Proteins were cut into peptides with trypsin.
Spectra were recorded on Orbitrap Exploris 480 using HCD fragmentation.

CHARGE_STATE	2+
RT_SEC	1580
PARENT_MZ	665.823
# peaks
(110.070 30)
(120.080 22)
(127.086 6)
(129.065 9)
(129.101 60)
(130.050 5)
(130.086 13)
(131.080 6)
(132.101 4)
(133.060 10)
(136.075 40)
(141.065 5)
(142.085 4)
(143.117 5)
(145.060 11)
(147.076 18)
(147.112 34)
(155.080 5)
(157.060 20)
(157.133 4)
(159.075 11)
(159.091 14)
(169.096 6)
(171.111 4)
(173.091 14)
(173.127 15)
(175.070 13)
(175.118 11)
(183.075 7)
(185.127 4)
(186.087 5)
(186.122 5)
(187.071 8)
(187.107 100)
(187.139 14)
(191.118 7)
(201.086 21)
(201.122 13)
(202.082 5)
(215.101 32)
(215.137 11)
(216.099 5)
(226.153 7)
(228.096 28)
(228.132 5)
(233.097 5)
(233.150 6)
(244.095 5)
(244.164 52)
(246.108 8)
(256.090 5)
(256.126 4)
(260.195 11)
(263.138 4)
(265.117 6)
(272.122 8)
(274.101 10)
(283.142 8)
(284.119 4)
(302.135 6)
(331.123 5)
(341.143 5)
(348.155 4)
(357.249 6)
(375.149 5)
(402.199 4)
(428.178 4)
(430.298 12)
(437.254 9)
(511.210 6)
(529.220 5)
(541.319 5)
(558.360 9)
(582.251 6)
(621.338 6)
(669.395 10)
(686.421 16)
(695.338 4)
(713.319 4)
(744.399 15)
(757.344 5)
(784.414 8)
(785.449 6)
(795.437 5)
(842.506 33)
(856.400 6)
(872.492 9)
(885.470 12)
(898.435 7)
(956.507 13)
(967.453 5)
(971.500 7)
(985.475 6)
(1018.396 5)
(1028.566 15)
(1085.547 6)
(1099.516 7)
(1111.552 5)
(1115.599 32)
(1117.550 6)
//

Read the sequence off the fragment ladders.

In neutral form, the 2+ precursor at m/z 665.823 has a mass of 1329.631 Da.

Start at 19.018 (water plus a proton) and follow the y series from the C-terminus:
y1 147.112: +128.094 = K
y2 244.164: +97.052 = P
y3 357.249: +113.085 = L/I
y(n) 784.414: +427.165 = a stretch of undetermined residues
y(n) 885.470: +101.056 = T
y(n) 956.507: +71.037 = A
y(n) 1085.547: +129.040 = E
Last y -> MH+ (whole peptide): 245.09 = a gap consistent with M + N

Series: b; read from: N-terminus; start: a proton (1.007):
b2 175.070: +174.063 = a mass that would fit S + S
b3 246.108: +71.038 = A
b4 375.149: +129.041 = E

Sequence with mass gaps: (174.063 Da)AEAT(427.165 Da)LPK. Any L could be I.

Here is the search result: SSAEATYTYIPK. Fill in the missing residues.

174.063: SS, 174.064 by calculation
427.165: YTY, 427.174 by calculation
Peptide mass: 1329.645 Da (calculated).

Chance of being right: 90%
Assignments: 129.101 = y1-H2O, 244.164 = y2, 136.075 = imm(Y), 147.112 = y1, 228.096 = b3-H2O, 157.060 = b2-H2O, 147.076 = a2, 130.086 = y1-NH3, 956.507 = y8, 175.070 = b2, 885.470 = y7, 272.122 = int. AEA, 784.414 = y6, 246.108 = b3, 226.153 = y2-H2O, 1085.547 = y9, 302.135 = int. EAT, 357.249 = y3, 529.220 = b6-H2O, 375.149 = b4, 428.178 = b5-H2O